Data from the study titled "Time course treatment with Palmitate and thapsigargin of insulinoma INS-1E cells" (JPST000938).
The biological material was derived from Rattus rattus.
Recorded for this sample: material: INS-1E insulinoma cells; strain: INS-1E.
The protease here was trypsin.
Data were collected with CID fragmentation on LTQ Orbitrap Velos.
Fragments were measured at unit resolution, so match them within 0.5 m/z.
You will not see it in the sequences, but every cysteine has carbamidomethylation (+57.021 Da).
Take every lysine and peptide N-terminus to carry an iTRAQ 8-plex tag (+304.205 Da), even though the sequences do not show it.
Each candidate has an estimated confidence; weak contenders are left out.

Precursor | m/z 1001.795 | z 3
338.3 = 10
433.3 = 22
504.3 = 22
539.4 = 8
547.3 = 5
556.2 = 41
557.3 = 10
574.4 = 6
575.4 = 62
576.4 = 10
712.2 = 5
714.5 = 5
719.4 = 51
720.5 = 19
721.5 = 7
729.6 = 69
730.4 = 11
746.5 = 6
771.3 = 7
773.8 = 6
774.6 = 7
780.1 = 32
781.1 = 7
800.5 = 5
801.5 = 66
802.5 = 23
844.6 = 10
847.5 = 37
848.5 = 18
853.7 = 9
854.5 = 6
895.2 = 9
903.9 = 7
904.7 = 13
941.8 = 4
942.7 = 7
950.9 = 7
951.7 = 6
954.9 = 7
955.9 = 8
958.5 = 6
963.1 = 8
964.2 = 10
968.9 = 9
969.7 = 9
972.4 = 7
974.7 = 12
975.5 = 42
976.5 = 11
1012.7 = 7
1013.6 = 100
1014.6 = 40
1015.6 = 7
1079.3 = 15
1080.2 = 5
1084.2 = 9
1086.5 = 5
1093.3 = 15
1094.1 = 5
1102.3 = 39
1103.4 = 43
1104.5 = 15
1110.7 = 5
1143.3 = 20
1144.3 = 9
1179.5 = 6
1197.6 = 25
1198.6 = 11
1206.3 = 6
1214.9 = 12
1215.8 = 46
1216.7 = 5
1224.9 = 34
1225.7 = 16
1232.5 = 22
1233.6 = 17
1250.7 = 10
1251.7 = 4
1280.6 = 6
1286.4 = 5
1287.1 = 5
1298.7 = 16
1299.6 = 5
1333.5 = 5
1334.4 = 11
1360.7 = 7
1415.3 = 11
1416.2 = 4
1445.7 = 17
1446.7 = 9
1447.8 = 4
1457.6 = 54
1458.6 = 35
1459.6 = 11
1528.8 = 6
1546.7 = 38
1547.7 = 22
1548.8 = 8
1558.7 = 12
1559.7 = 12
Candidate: QAAPEPDPSTM(ox)TPQEQQQYW(diox)YR (good, 90%)
Chemical formula: C123[13C]7H191N34[15N]O45S | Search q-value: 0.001 | Measured neutral mass: 3002.363 Da | Order taken from the database: P4-E5, P6-D7
Peak labels:
y2+	338.3
y3+	556.2
y4+	719.4
y5+	847.5
y6+	975.5
y7+	1103.4
y8+	1232.5
y9+	1360.7
y10+	1457.6
y10++	729.6
y11+	1558.7
y11++	780.1
y12++	853.7
y13++	903.9
y17++	1102.3
y19++	1214.9
y20++	1250.7
y21++	1286.4
b1+	433.3
b2+	504.3
b3+	575.4
b5+	801.5
b7+	1013.6
b8+	1110.7
b9+	1197.6
b10+	1298.7
b11+	1445.7
b12+	1546.7
b15++	950.9
b17++	1079.3
b18++	1143.3
b19++	1224.9
b21++	1415.3
y3-NH3+	539.4
y6-NH3+	958.5
y7-NH3+	1086.5
y12-H2O++	844.6
b10-H2O+	1280.6
b11-H2O++	714.5
b12-H2O+	1528.8
y3+ 13C	557.3
b3+ 13C	576.4
y4+ 13C	720.5
b5+ 13C	802.5
y5+ 13C	848.5
y6+ 13C	976.5
b7+ 13C	1014.6
y7+ 13C	1104.5
b9+ 13C	1198.6
y8+ 13C	1233.6
b10+ 13C	1299.6
b11+ 13C	1446.7
y10+ 13C	1458.6
b12+ 13C	1547.7
y11+ 13C	1559.7